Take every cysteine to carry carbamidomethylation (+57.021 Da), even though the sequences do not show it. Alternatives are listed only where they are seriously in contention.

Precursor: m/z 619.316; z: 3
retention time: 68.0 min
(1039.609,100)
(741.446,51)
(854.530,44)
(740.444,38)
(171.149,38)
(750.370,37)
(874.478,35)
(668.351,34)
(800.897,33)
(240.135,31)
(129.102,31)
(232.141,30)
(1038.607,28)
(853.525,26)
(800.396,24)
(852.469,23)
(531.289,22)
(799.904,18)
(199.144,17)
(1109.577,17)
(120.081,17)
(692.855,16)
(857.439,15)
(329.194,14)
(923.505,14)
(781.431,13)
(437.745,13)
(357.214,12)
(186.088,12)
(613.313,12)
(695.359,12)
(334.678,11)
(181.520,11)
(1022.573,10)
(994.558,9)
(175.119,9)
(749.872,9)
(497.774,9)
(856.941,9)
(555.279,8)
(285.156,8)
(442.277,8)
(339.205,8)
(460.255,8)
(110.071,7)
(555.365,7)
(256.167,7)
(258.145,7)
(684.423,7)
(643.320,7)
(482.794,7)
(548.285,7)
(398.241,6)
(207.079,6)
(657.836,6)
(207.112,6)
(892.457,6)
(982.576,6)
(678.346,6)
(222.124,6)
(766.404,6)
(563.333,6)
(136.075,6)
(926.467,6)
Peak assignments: y(15)++ = 750.37; y(6) = 668.35; b(2)-H2O = 240.14; y(2) = 232.14; y(8) = 852.47; y(5) = 531.29; y(16)++ = 799.90; y(11) = 1109.58; F immonium = 120.08; y(14)++ = 692.86; y(9) = 923.51; y(7) = 781.43; b(3) = 357.21; precursor-H2O+++ = 613.31; y(6)++ = 334.68; y(10) = 994.56; y(1) = 175.12; y(10)++ = 497.77; b(3)-H2O = 339.21; y(4) = 460.26; H immonium = 110.07; AAL internal = 256.17; b(2) = 258.15
Top candidate: EKVDAGFDAAALHALDGR - confident, 99%
Modified residues: none; Elemental formula: C80H126N24O27; Intensity explained: 35%; Backbone bonds with an ion: 13 of 17; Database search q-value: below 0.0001; Stretches of unproven order: E1-K2, A5-F7, L15-D16

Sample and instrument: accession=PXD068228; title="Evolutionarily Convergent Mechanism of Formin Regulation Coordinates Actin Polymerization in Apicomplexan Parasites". Taxonomy: Toxoplasma gondii ME49. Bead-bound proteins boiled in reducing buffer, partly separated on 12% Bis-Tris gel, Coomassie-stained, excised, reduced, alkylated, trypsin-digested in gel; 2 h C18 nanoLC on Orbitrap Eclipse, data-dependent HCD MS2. The sample: strain: ME49; extract: in-gel tryptic digest. The peptides come from proteins digested with trypsin. Analysis was carried out on Orbitrap Eclipse.